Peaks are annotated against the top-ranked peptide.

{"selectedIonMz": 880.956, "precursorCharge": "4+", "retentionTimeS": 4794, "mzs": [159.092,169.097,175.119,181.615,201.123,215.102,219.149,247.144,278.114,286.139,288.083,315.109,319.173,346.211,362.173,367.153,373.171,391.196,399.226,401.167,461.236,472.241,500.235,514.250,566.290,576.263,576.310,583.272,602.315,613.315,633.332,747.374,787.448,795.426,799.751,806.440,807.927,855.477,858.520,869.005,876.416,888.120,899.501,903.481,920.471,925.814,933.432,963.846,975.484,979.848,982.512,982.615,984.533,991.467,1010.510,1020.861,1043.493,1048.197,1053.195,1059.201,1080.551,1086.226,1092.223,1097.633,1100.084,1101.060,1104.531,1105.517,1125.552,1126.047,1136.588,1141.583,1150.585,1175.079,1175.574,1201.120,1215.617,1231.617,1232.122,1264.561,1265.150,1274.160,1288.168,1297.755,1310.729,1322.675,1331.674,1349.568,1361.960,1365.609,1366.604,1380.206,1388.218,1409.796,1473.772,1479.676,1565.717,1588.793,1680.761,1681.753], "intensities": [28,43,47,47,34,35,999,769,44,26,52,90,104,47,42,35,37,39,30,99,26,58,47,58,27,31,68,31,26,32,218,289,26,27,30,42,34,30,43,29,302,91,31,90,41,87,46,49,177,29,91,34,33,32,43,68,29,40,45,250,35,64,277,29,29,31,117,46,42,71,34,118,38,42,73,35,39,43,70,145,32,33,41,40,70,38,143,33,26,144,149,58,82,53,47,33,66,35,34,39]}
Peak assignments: y1 175.12; internal-IS 201.12; internal-VD 215.10; a2 219.15; b2 247.14; internal-DGL 286.14; internal-DDG 288.08; y3 319.17; b3 346.21; internal-FVD 362.17; internal-DGLI 399.23; internal-DDGL 401.17; b4 461.24; b5 576.26; y6 576.31; y7 633.33; y8 747.37; b22 3+ 806.44; y9 876.42; y25 3+ 888.12; y26 3+ 925.81; y18 2+ 933.43; y10 975.48; b27 3+ 982.51; y29 3+ 1020.86; y30 3+ 1059.20; y31 3+ 1092.22; y11 1104.53; y21 2+ 1125.55; y21 2+ 13C 1126.05; y22 2+ 1175.08; y22 2+ 13C 1175.57; y23 2+ 1231.62; y23 2+ 13C 1232.12; y12 1264.56; b23-NH3 2+ 1265.15; y24 2+ 1288.17; y25-H2O 2+ 1322.68; y25 2+ 1331.67; y13 1365.61; y13 13C 1366.60; y26 2+ 1388.22; y15 1565.72; y16 1680.76; y16 13C 1681.75
Rank 1: VFVDDGLISLIVREVGKDSLTC(+57.02)EVENGGSLGSR - 99%
PTMs: carbamidomethylation on C22
Elemental formula: C150H250N42O53S
Matched intensity: 71%
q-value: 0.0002
Species: Drosophila melanogaster
Residues whose order the peaks leave open: V1-F2, G6-L7, R13-V15, G16-K17, S19-L20, G28-L30, G31-S32

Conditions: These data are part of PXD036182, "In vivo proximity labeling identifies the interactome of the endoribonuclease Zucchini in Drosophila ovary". Origin (species): Drosophila melanogaster. enzyme=trypsin. Instrument: Orbitrap Eclipse, HCD.